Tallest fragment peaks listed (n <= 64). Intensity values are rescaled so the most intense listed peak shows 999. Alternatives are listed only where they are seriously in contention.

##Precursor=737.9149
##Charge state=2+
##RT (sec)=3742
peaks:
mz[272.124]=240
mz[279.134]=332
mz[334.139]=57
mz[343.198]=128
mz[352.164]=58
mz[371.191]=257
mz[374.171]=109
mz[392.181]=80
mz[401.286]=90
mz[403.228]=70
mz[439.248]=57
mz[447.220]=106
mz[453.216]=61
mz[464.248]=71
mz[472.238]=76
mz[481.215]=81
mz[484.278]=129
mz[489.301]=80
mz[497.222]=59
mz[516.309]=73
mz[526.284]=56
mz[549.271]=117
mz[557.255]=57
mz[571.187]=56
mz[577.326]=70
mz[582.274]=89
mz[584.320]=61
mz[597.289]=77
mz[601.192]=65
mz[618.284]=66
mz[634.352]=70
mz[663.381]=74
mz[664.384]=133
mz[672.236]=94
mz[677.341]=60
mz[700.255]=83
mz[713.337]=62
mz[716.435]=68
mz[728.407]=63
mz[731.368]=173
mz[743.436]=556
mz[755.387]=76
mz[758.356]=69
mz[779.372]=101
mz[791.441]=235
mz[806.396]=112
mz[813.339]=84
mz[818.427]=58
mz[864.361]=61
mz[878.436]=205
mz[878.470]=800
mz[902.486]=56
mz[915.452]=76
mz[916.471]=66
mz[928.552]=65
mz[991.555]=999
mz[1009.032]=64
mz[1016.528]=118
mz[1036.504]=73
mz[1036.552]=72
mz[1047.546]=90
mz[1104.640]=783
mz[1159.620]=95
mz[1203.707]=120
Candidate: AAEVILSQFDLLR [0.99]
PTMs: none; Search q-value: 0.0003; Measured neutral mass: 1473.815 Da
Peaks accounted for: 272.124 [b3+], 343.198 [a4+], 371.191 [b4+], 401.286 [y3+], 484.278 [b5+], 516.309 [y4+], 663.381 [y5+], 791.441 [y6+], 878.470 [y7+], 991.555 [y8+], 1104.640 [y9+], 1203.707 [y10+]

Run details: The sample is from Arabidopsis thaliana. Experimental condition: extract: IgG bead affinity purification, in-gel tryptic digest. The peptides result from digestion with trypsin. Acquisition was done on maXis.